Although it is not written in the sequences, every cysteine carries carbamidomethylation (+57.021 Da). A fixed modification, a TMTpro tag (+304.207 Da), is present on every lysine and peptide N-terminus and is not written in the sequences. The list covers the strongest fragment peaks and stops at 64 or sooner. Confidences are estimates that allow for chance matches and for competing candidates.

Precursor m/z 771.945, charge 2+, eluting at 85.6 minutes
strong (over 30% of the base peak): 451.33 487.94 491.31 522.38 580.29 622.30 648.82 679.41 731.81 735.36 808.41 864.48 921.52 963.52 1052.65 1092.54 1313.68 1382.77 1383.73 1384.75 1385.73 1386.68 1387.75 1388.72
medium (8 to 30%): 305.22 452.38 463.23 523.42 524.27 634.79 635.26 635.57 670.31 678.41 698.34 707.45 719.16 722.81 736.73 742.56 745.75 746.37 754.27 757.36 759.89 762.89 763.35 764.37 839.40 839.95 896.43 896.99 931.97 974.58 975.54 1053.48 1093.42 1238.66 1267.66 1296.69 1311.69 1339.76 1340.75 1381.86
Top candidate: WMLEVEK
P(correct): 99%
Mods: only the fixed ones
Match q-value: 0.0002
Measured neutral mass: 1541.875 Da
Residues the ladder does not order: none
Ions assigned:
451.33 → y(1)
580.29 → y(2)
679.41 → y(3)
808.41 → y(4)
921.52 → y(5)
1052.65 → y(6)
491.31 → b(1)
622.30 → b(2)
735.36 → b(3)
864.48 → b(4)
963.52 → b(5)
1092.54 → b(6)
463.23 → a(1)
707.45 → a(3)
762.89 → precursor-H2O^2
452.38 → y(1) 13C
1053.48 → y(6) 13C
1093.42 → b(6) 13C

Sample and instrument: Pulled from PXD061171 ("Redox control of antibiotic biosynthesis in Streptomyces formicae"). Source species: Streptomyces formicae. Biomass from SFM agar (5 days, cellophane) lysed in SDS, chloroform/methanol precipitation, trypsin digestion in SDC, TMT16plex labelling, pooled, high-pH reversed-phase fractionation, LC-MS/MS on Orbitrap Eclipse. The sample: material: whole-cell biomass; medium: SFM agar; time: 5 days growth. Proteolytic enzyme: trypsin. Note that the data were acquired on Orbitrap Eclipse with CID fragmentation. Fragment m/z values are accurate only to about 0.5.